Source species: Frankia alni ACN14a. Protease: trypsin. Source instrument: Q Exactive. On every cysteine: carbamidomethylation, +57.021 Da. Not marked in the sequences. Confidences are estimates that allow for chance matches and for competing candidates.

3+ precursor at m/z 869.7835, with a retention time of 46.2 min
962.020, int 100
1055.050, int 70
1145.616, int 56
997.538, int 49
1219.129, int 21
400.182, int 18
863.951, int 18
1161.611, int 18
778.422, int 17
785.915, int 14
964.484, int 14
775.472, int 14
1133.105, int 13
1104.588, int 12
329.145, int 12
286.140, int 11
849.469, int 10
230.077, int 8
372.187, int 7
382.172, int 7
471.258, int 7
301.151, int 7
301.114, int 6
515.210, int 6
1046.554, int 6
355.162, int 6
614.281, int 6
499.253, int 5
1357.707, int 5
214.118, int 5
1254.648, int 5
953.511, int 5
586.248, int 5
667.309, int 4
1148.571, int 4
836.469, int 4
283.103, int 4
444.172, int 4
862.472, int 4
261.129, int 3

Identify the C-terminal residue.
Arginine, R.

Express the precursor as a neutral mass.
Applying (m/z − 1.00728) × 3 yields 2606.329 Da.

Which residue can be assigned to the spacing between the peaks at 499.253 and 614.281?
The gap is 115.028, which matches aspartate (D), residue mass 115.027.

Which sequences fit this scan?
VADGGVDAPVGVGRPDPSADTTLTALR (confident, 99%)

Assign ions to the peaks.
int. GGV: 214.118
int. DGG: 230.077
b3: 286.140
int. ADGG: 301.114
int. DGGV: 329.145
a5: 372.187
b5-H2O: 382.172
b5: 400.182
a6: 471.258
b6: 499.253
b7: 614.281
b8-H2O: 667.309
y7: 775.472
y15^2: 785.915
y17^2: 863.951
y19-NH3^2: 953.511
y19^2: 962.020
y20^2: 997.538
y21-NH3^2: 1046.554
y21^2: 1055.050
y22^2: 1104.588
y23^2: 1133.105
y11: 1145.616
y24^2: 1161.611
y25^2: 1219.129
y26^2: 1254.648
y13: 1357.707

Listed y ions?
y7, y11, y13, y15, y17, y19, y20, y21, y22, y23, y24, y25 and y26.

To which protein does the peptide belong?
SseB protein N-terminal domain-containing protein (FRAAL5217, Q0RF97), residues 215 to 241.